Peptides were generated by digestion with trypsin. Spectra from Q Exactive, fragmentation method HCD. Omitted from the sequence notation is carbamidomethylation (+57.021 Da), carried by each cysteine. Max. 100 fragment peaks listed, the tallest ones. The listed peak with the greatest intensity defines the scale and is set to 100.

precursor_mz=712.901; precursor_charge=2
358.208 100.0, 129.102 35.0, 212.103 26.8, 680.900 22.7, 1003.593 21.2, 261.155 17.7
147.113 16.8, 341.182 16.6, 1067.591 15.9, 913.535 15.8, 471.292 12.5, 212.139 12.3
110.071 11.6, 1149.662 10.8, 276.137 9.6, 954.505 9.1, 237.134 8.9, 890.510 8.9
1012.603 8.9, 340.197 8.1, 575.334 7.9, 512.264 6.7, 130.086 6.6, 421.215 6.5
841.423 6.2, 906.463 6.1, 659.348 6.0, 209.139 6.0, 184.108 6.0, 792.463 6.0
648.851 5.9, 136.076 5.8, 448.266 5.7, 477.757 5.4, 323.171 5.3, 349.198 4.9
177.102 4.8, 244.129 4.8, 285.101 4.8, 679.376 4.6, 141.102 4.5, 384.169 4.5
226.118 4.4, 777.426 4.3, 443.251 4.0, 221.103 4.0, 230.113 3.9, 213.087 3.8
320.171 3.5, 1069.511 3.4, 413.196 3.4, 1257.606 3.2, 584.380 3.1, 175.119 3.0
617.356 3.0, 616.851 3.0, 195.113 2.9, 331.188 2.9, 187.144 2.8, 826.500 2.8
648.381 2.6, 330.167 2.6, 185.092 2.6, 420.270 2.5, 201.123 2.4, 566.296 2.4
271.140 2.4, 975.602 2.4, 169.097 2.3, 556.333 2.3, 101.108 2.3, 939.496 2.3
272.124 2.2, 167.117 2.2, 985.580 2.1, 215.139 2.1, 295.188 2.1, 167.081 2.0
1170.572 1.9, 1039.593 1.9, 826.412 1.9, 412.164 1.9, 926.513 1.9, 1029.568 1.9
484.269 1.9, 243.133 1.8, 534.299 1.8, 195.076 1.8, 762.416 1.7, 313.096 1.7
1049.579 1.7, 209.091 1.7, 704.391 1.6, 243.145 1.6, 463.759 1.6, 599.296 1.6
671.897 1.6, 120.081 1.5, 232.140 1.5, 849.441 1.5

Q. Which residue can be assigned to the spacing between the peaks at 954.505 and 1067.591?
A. The interval measures 113.086 and matches leucine or isoleucine (L/I), residue mass 113.084.

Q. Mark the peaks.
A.
147.113	y1
261.155	y2
358.208	y3
471.292	y4
584.380	y5
826.500	y7
913.535	y8
1012.603	y9
1149.662	y10
575.334	y10++
648.851	y11++
276.137	b2
413.196	b3
512.264	b4
599.296	b5
841.423	b7
421.215	b7++
954.505	b8
477.757	b8++
1067.591	b9
534.299	b9++
129.102	y1-H2O
130.086	y1-NH3
243.145	y2-H2O
244.129	y2-NH3
340.197	y3-H2O
341.182	y3-NH3
448.266	y8-H2O++
616.851	y11-CH4SO++
212.139	b2-CH4SO
349.198	b3-CH4SO
648.381	b6-CH4SO
777.426	b7-CH4SO
890.510	b8-CH4SO
1003.593	b9-CH4SO
1049.579	b9-H2O
101.108	a1
484.269	a4
926.513	a8
1039.593	a9
680.900	precursor-CH4SO++
704.391	precursor-NH3++
184.108	internal-PN-CO
201.123	internal-SI
209.139	internal-HV-CO
212.103	internal-PN
215.139	internal-IE-CO
237.134	internal-HV
243.133	internal-IE
285.101	internal-M(+15.99)H
330.167	internal-SIE
384.169	internal-M(+15.99)HV
443.251	internal-SIEI
110.071	imm H
617.356	y11-CH4SO++ isotope

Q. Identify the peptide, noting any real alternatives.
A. KM(+15.99)HVSIEILPNK (confident, 99%)

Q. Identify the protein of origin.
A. 3-phosphoshikimate 1-carboxyvinyltransferase (aroA, A3DGD9, Acetivibrio thermocellus), residues 56 to 67.

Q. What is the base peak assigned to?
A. Peak at m/z 358.208, assigned y3: the last 3 residues (PNK), charge 1+.